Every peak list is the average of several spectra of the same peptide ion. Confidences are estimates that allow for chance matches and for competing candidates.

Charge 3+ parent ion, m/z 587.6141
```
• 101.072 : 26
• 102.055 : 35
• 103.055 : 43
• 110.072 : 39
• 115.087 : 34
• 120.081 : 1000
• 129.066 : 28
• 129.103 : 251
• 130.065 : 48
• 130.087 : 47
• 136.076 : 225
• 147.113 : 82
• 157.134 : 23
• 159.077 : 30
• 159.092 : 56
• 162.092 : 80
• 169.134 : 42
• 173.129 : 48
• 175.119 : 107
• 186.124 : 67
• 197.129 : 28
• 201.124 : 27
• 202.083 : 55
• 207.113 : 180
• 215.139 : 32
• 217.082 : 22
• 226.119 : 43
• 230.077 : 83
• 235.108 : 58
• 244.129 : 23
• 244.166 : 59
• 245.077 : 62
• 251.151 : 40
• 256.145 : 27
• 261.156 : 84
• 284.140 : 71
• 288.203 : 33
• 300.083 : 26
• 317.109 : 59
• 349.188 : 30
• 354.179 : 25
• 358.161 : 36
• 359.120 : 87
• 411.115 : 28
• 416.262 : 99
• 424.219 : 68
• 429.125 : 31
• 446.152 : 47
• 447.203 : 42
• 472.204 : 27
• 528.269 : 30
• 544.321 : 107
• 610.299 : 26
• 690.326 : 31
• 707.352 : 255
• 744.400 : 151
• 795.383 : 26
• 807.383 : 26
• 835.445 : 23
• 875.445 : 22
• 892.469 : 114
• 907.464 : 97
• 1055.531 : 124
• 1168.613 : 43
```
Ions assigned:
147.11: y1
261.16: y2
424.22: y3
610.30: y4
707.35: y5
354.18: y5^2
835.45: y6
892.47: y7
1055.53: y8
528.27: y8^2
1168.61: y9
807.38: y13^2
235.11: b2
129.10: y1-H2O
130.09: y1-NH3
244.13: y2-NH3
690.33: y5-NH3
875.45: y7-NH3
207.11: a2
186.12: int GK
202.08: int SN
217.08: int DE-CO
230.08: int ND
245.08: int DE
256.15: int PW-CO
284.14: int PW
317.11: int SND
349.19: int YGK
358.16: int DEL
359.12: int NDE
446.15: int SNDE
447.20: int PWY
472.20: int NDEL
102.06: imm E
120.08: imm F
136.08: imm Y
159.09: imm W
Sequence: FSNDELYGKPWYNK
Confidence: 0.99
Formula: C83H113N19O24 | Calculated monoisotopic mass: 1759.8206 Da | Matched intensity: 72% | Order not fixed by the main ion series: N3-E5

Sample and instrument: The sample was obtained from Escherichia coli. Precursor fragmentation: HCD.